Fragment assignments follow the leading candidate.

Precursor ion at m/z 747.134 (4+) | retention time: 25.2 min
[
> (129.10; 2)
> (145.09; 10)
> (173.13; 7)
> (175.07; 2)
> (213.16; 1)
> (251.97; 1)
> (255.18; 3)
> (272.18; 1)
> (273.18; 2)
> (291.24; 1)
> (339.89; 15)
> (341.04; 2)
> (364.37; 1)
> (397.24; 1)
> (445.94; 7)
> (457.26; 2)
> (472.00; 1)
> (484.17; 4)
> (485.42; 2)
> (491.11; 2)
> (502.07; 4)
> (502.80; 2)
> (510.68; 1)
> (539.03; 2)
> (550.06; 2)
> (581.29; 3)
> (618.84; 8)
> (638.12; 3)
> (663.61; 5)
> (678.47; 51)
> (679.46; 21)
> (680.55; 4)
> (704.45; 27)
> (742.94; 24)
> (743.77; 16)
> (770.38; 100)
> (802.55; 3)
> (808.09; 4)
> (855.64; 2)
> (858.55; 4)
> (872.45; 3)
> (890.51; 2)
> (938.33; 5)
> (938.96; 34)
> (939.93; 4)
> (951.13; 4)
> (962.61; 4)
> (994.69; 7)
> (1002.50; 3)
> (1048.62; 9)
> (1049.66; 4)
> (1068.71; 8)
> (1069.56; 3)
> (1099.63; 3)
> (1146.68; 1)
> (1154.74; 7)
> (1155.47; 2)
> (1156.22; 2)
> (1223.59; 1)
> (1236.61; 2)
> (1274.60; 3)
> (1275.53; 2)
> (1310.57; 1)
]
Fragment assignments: 145.09 (a2) | 173.13 (b2) | 175.07 (y1) | 339.89 (y6++) | 445.94 (y8++) | 484.17 (y4) | 581.29 (y5) | 618.84 (b19+++) | 663.61 (y19+++) | 678.47 (y6) | 679.46 (y6 M+1) | 742.94 (parent-H2O++++) | 770.38 (b23+++) | 808.09 (y15++) | 855.64 (b17++) | 858.55 (y16++) | 872.45 (y8-H2O) | 890.51 (y8) | 938.96 (y27+++) | 951.13 (y18++) | 994.69 (y19++) | 1048.62 (b21++) | 1068.71 (b11-NH3) | 1069.56 (b11-NH3 M+1) | 1154.74 (b23++)
Best candidate: TAPSRPTSTVSGQTSNHSGNKPDPPPVLR
Est. probability: 0.99
Modifications: none
Elemental formula: C125H205N41O44
Organism: Mus musculus
Measured neutral mass: 2984.507 Da
Order not shown by the fragments: T1-A2, P3-V10, G12-Q13, S15-H17, S18-G19, N20-K21, P22-D23, P26-L28

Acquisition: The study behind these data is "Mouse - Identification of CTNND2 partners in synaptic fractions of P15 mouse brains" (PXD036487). Material from Mus musculus was analysed. Sample conditions: strain: Swiss; material: brain synaptic membrane fraction; time: postnatal day 15. The digest was prepared with trypsin. Measured on Orbitrap Fusion (HCD). The fragment scans are low resolution (about ±0.5 m/z).